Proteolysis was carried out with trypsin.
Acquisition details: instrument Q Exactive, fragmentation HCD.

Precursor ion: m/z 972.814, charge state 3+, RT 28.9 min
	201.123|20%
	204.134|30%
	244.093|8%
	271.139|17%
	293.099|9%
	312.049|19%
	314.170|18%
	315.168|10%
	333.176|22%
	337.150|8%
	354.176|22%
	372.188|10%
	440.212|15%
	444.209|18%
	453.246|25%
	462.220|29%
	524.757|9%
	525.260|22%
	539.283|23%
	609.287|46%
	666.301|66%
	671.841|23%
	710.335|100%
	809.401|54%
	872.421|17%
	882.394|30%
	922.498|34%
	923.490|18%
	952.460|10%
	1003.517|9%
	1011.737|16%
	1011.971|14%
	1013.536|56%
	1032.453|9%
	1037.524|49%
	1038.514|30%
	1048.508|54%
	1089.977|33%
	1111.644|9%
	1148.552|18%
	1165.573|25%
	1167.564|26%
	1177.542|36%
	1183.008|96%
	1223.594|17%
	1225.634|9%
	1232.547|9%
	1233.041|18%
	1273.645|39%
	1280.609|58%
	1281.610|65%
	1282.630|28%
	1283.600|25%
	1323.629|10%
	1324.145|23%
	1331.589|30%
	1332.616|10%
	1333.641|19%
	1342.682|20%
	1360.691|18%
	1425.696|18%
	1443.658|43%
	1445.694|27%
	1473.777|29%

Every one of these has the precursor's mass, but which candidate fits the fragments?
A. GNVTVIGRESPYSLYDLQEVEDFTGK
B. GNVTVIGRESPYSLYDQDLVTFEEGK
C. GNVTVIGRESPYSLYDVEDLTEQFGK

Option B, GNVTVIGRESPYSLYDQDLVTFEEGK.

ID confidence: 0.99
Interpreted peaks: y6 710.335 | y11 isotope 1281.610 | y11 1280.609 | b10 1013.536 | y7 809.401 | y9 1037.524 | y5 609.287 | y12 1443.658 | b12 1273.645 | y8 922.498 | y2 204.134 | b14 1473.777 | y4 462.220 | y10 1165.573 | b5-H2O 453.246 | b13-H2O²⁺ 671.841 | y3 333.176 | b4-H2O 354.176 | int VT 201.123 | b13-H2O 1342.682 | b13 1360.691 | y4-H2O 444.209 | y10-NH3 1148.552 | y21²⁺ 1223.594 | b3 271.139 | b4 372.188 | y3-H2O 315.168 | y23²⁺ 1323.629 | y16²⁺ 952.460 | int DQ 244.093